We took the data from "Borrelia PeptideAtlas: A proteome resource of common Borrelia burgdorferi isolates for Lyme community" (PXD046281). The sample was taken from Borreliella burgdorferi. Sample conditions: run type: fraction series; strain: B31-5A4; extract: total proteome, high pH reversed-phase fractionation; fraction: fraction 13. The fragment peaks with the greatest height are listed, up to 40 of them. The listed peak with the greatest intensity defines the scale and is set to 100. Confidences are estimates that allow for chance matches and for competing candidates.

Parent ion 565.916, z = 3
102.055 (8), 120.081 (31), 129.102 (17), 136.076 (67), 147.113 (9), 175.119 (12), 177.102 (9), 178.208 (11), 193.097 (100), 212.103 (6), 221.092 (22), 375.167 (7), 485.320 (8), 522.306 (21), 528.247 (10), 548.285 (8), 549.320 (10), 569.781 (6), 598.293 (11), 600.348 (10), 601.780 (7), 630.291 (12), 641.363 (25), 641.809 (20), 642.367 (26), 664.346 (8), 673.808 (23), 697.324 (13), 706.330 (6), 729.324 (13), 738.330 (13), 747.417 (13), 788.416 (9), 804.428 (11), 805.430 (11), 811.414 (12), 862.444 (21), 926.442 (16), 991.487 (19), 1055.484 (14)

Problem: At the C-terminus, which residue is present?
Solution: Residue: arginine (R).

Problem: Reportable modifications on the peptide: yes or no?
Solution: Modified: yes (oxidation on M13).

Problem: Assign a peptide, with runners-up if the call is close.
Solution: GYESGFEDFDKVM(ox)R [high, 99%]

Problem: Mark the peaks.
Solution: {"175.12": "y1", "549.32": "y4", "664.35": "y5", "811.41": "y6", "926.44": "y7", "1055.48": "y8", "528.25": "y8^2", "601.78": "y9^2", "630.29": "y10^2", "673.81": "y11^2", "738.33": "y12^2", "221.09": "b2", "485.32": "y4-CH4SO", "600.35": "y5-CH4SO", "747.42": "y6-CH4SO", "862.44": "y7-CH4SO", "991.49": "y8-CH4SO", "569.78": "y9-CH4SO^2", "598.29": "y10-CH4SO^2", "641.81": "y11-CH4SO^2", "706.33": "y12-CH4SO^2", "729.32": "y12-H2O^2", "193.10": "a2", "102.06": "imm E", "120.08": "imm F", "136.08": "imm Y"}

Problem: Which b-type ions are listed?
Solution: b2.

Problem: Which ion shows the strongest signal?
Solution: Assignment for m/z 193.097: a2, i.e. the first 2 residues (GY), charge 1+, minus CO.

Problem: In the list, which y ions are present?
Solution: y1, y4, y5, y6, y7, y8, y9, y10, y11 and y12.

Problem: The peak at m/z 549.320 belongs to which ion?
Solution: That's y4 at m/z 549.320, in other words the last 4 residues (KVMR), charge 1+.